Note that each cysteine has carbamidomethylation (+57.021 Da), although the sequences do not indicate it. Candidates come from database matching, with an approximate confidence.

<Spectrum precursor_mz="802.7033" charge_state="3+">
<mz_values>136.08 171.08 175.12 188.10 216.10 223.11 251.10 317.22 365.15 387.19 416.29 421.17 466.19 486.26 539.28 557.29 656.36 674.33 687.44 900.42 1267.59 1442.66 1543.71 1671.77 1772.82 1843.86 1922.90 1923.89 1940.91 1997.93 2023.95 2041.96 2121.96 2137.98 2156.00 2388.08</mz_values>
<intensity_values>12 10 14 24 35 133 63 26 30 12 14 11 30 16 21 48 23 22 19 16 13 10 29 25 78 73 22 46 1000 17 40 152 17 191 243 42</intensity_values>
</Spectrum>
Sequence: SYNTPATQTQEREPEPWSER
Est. probability: 99%
Also possible: none close
Mods: none
Calculated mass: 2405.0884 Da
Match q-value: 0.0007
Order taken from the database: S1-Y2, Q10-E13, P14-E15, P16-E19
Fragment annotation:
136.08 imm(Y)
175.12 y1
188.10 int NT-CO
216.10 int NT
223.11 a2
251.10 b2
365.15 b3
466.19 b4
674.33 y5
900.42 y7
1442.66 y11
1543.71 y12
1671.77 y13
1772.82 y14
1843.86 y15
1922.90 y16-H2O
1923.89 y16-NH3
1940.91 y16
2023.95 y17-H2O
2041.96 y17
2137.98 y18-H2O
2156.00 y18

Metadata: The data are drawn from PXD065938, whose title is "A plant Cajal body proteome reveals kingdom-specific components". Material from Nicotiana benthamiana was analysed. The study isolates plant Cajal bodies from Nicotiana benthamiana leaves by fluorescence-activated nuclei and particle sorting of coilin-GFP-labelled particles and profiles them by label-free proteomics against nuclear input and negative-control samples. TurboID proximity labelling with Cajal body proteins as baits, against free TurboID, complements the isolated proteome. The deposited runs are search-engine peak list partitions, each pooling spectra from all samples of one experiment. Experimental condition: material: leaf nuclear fractions and isolated Cajal bodies; extract: fluorescence-activated sorted nuclei and particles, crosslink reversed; method: label-free, Orbitrap Exploris 480, top20 HCD; pooled peak list. Protease: trypsin. These are deconvoluted peaks, so an ion of higher charge, the precursor included, can appear at its 1+ m/z.